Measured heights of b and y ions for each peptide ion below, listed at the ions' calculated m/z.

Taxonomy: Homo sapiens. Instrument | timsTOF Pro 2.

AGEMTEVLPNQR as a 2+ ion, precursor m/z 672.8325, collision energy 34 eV
	mz=258.108 int=32.7 "b3"
	mz=389.149 int=71.3 "b4"
	mz=514.273 int=93.1 "y4"
	mz=627.357 int=100.0 "y5"
	mz=718.308 int=42.6 "b7"
	mz=726.426 int=41.6 "y6"
	mz=831.392 int=41.6 "b8"
	mz=855.468 int=10.9 "y7"
	mz=956.516 int=35.6 "y8"
	mz=1087.556 int=63.4 "y9"

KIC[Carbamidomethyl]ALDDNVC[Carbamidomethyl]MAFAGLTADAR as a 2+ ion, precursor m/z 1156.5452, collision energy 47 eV
	mz=361.183 int=54.0 "y3"
	mz=432.220 int=55.3 "y4"
	mz=533.268 int=75.0 "y5"
	mz=586.338 int=63.1 "b5"
	mz=646.352 int=27.6 "y6"
	mz=701.365 int=14.5 "b6"
	mz=703.373 int=100.0 "y7"
	mz=774.410 int=43.4 "y8"
	mz=816.392 int=50.0 "b7"
	mz=921.479 int=13.2 "y9"
	mz=992.516 int=56.6 "y10"
	mz=1029.503 int=14.5 "b9"
	mz=1123.556 int=14.5 "y11"
	mz=1189.534 int=34.2 "b10"
	mz=1283.587 int=29.0 "y12"
	mz=1496.698 int=38.2 "y14"
	mz=1611.725 int=71.0 "y15"

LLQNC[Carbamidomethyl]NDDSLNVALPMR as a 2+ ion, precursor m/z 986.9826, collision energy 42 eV
	mz=355.234 int=26.3 "b3"
	mz=403.212 int=100.0 "y3"
	mz=469.277 int=32.6 "b4"
	mz=516.296 int=10.5 "y4"
	mz=587.333 int=13.7 "y5"
	mz=629.308 int=46.3 "b5"
	mz=686.402 int=42.1 "y6"
	mz=743.350 int=51.6 "b6"
	mz=800.445 int=46.3 "y7"
	mz=858.377 int=10.5 "b7"
	mz=913.529 int=10.5 "y8"
	mz=973.404 int=10.5 "b8"
	mz=1060.436 int=54.7 "b9"
	mz=1230.615 int=60.0 "y11"
	mz=1344.658 int=54.7 "y12"
	mz=1386.632 int=37.9 "b12"
	mz=1504.688 int=10.5 "y13"
	mz=1570.753 int=34.7 "b14"
	mz=1618.731 int=69.5 "y14"

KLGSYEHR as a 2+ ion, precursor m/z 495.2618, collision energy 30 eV
	mz=312.178 int=100.0 "y2"
	mz=441.220 int=23.6 "y3"
	mz=691.316 int=23.6 "y5"
	mz=748.337 int=97.2 "y6"
	mz=861.421 int=86.1 "y7"

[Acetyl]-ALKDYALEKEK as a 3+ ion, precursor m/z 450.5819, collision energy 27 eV
	mz=276.155 int=31.6 "y2"
	mz=404.250 int=100.0 "y3"
	mz=470.261 int=43.2 "b4"
	mz=498.256 int=61.0 "y8++"
	mz=533.293 int=92.6 "y4"
	mz=562.303 int=51.6 "y9++"
	mz=602.316 int=16.8 "b10++"
	mz=633.324 int=26.3 "b5"
	mz=646.377 int=60.0 "y5"
	mz=704.361 int=10.5 "b6"
	mz=717.414 int=50.5 "y6"
	mz=817.445 int=50.5 "b7"
	mz=995.504 int=10.5 "y8"
	mz=1074.583 int=11.6 "b9"

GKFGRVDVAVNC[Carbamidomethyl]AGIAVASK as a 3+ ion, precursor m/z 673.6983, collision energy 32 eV
	mz=234.145 int=14.9 "y2"
	mz=333.192 int=17.9 "b3"
	mz=404.250 int=53.7 "y4"
	mz=465.761 int=68.7 "b9++"
	mz=475.287 int=89.6 "y5"
	mz=495.755 int=32.8 "y10++"
	mz=515.296 int=17.9 "b10++"
	mz=546.315 int=56.7 "b5"
	mz=572.317 int=64.2 "b11++"
	mz=588.372 int=16.4 "y6"
	mz=645.383 int=50.7 "b6"
	mz=645.393 int=100.0 "y7"
	mz=652.332 int=77.6 "b12++"
	mz=716.430 int=59.7 "y8"
	mz=760.410 int=20.9 "b7"
	mz=808.422 int=59.7 "b16++"
	mz=876.461 int=14.9 "y9"
	mz=930.516 int=14.9 "b9"
	mz=990.504 int=95.5 "y10"
	mz=1029.584 int=29.9 "b10"
	mz=1143.627 int=14.9 "b11"
	mz=1160.609 int=19.4 "y12"

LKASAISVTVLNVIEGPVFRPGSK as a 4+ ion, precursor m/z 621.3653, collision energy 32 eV
	mz=346.198 int=61.9 "y6++"
	mz=388.219 int=75.2 "y4"
	mz=584.377 int=100.0 "b6"
	mz=643.367 int=60.8 "y12++"
	mz=887.510 int=13.4 "y8"
	mz=944.531 int=10.3 "y9"
	mz=1006.581 int=26.8 "y19++"
	mz=1073.574 int=51.6 "y10"

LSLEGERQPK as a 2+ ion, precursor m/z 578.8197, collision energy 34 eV
	mz=443.250 int=61.5 "b4"
	mz=528.325 int=25.6 "y4"
	mz=657.368 int=100.0 "y5"
	mz=714.389 int=25.6 "y6"
	mz=785.415 int=66.7 "b7"
	mz=843.432 int=82.0 "y7"
	mz=1043.548 int=64.1 "y9"

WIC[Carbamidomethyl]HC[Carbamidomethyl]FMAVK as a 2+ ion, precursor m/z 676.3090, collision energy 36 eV
	mz=317.218 int=100.0 "y3"
	mz=448.259 int=52.7 "y4"
	mz=595.327 int=38.2 "y5"
	mz=755.358 int=20.0 "y6"
	mz=892.417 int=25.5 "y7"
	mz=904.359 int=49.1 "b6"
	mz=1052.447 int=52.7 "y8"
	mz=1106.437 int=49.1 "b8"
	mz=1205.505 int=20.0 "b9"

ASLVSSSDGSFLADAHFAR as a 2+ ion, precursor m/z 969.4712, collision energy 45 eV
	mz=272.160 int=93.5 "b3"
	mz=371.229 int=42.6 "b4"
	mz=393.224 int=57.4 "y3"
	mz=458.261 int=57.4 "b5"
	mz=530.283 int=65.6 "y4"
	mz=545.293 int=47.5 "b6"
	mz=601.320 int=50.8 "y5"
	mz=716.347 int=86.9 "y6"
	mz=747.352 int=22.9 "b8"
	mz=787.385 int=98.3 "y7"
	mz=900.469 int=100.0 "y8"
	mz=1047.537 int=16.4 "y9"
	mz=1134.569 int=34.4 "y10"
	mz=1151.558 int=16.4 "b12"
	mz=1191.591 int=37.7 "y11"
	mz=1306.617 int=47.5 "y12"
	mz=1393.650 int=47.5 "y13"
	mz=1480.682 int=78.7 "y14"
	mz=1545.718 int=36.1 "b16"
	mz=1567.714 int=19.7 "y15"
	mz=1666.782 int=16.4 "y16"

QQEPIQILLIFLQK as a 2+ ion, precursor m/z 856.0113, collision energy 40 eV
	mz=386.167 int=42.7 "b3"
	mz=388.255 int=40.2 "y3"
	mz=535.324 int=68.3 "y4"
	mz=761.492 int=85.4 "y6"
	mz=950.531 int=32.9 "b8"
	mz=1115.719 int=13.4 "y9"
	mz=1325.855 int=100.0 "y11"
	mz=1454.898 int=62.2 "y12"

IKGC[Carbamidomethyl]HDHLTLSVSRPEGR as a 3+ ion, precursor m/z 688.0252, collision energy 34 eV
	mz=232.140 int=3.9 "y2"
	mz=299.208 int=37.4 "b3"
	mz=444.238 int=22.0 "y8++"
	mz=458.236 int=46.1 "y4"
	mz=459.238 int=5.5 "b4"
	mz=481.237 int=9.4 "b8++"
	mz=500.780 int=25.2 "y9++"
	mz=531.761 int=24.4 "b9++"
	mz=551.304 int=26.4 "y10++"
	mz=596.297 int=38.6 "b5"
	mz=607.846 int=62.6 "y11++"
	mz=631.819 int=19.7 "b11++"
	mz=676.376 int=100.0 "y12++"
	mz=701.369 int=4.3 "y6"
	mz=711.324 int=12.2 "b6"
	mz=724.869 int=21.3 "b13++"
	mz=733.889 int=52.3 "y13++"
	mz=802.419 int=22.8 "y14++"
	mz=802.920 int=29.5 "b14++"
	mz=848.383 int=7.9 "b7"
	mz=882.434 int=7.9 "y15++"
	mz=887.469 int=23.2 "y8"
	mz=910.945 int=40.6 "y16++"
	mz=915.968 int=8.7 "b16++"
	mz=961.467 int=9.1 "b8"
	mz=974.992 int=21.7 "y17++"
	mz=1101.601 int=14.6 "y10"
	mz=1214.685 int=13.0 "y11"